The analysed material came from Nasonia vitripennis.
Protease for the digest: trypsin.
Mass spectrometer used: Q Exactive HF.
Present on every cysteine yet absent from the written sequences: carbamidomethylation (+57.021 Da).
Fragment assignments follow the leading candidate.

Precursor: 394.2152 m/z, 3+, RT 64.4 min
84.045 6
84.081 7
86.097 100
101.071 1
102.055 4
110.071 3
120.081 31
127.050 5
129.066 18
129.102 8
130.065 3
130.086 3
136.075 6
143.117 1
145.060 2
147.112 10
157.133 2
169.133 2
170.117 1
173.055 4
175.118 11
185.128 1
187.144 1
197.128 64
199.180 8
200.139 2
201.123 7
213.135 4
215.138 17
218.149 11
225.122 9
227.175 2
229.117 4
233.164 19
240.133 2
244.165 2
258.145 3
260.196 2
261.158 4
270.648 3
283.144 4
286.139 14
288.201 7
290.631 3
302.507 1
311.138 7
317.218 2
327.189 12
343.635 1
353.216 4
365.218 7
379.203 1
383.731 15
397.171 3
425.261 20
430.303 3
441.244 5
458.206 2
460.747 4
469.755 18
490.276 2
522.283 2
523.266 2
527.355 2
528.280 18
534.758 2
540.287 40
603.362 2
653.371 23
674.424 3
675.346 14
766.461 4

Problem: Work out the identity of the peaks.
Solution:
- y1 +R, 175.118
- y2 +L, 288.201
- y3 +H, 425.261
- y3 2+, 213.135
- y4 +D, 540.287
- y4 2+, 270.648
- y5 +I, 653.371
- y5 2+, 327.189
- y6 +L, 766.461
- y6 2+, 383.731
- y7 2+ +D, 441.244
- y8 2+ +G, 469.755
- y4-NH3, 523.266
- y8-H2O 2+, 460.747
- b2-H2O, 225.122
- b4-H2O, 397.171
- a1, 102.055
- a2, 215.138
- int(GD-CO), 145.060
- int(GD), 173.055
- int(LI-CO), 199.180
- int(DL-CO), 201.123
- int(LI), 227.175
- int(DL), 229.117
- int(IGD), 286.139
- immonium E-H2O, 84.045
- immonium L/I, 86.097
- immonium H, 110.071

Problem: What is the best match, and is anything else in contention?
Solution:
  EIGDLIDHLR (confidence 0.99)

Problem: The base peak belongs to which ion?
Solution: Peak m/z 86.097 -> immonium L/I: the immonium ion of leucine or isoleucine.

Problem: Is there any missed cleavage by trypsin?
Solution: No missed cleavages.